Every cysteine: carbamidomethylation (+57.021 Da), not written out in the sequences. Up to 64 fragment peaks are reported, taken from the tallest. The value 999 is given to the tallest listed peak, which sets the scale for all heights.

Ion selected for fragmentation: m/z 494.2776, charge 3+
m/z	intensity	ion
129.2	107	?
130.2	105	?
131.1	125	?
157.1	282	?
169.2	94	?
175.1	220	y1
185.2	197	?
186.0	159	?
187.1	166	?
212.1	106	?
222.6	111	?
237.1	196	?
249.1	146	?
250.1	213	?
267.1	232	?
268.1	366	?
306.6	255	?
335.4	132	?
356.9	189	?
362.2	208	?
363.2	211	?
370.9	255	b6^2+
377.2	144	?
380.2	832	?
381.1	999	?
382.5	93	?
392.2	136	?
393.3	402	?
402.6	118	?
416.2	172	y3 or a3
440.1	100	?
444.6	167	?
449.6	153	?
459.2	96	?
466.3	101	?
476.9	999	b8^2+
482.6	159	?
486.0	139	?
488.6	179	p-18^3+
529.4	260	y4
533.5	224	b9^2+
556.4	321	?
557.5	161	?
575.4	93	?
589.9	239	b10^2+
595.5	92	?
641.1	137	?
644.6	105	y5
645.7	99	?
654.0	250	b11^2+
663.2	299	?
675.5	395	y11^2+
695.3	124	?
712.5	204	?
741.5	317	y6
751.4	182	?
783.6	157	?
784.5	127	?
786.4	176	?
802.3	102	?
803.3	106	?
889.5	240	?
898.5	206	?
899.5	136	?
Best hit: MRRPAQPDLIQR, 0.99
Modifications: none
Calculated mass: 1479.8093 Da
Matched intensity: 26%
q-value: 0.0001
Source protein: LysR family transcriptional regulator (BK022_18770, A0A1S1NXM7)
Position in protein: 144-155
Organism: Methylorubrum extorquens
Order not shown by the fragments: R2-Q6

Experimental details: The sample was obtained from Methylorubrum extorquens PA1. Sample conditions: strain: PA1; material: bacterial cells. Cleaved with trypsin. Instrument: Orbitrap Fusion; fragmentation: HCD. Fragment m/z values are accurate only to about 0.5.